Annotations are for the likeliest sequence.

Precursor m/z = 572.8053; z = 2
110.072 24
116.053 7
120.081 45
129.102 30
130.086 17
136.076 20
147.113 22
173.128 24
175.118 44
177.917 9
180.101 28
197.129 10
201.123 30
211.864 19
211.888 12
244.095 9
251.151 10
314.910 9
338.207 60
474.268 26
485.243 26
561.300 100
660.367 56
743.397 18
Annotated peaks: 175.118 (y1), 197.129 (a2), 338.207 (b3), 474.268 (y4), 485.243 (b4), 561.300 (y5), 660.367 (y6)
Ranked matches:
1. [Gln->pyro-Glu]-QLLM[Oxidation]VSGIER, 99%
Molecular formula: C49H85N13O16S
Precursor error: +0.2 ppm
Protein's organism: Bacillus subtilis
Measured neutral mass: 1143.596 Da
Order not fixed by the main ion series: Q1-L3, G7-E9

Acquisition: organism=Bacillus subtilis subsp. subtilis str. 168. Conditions of this sample: strain: 168. The enzyme used for digestion was trypsin. Instrument | Q Exactive.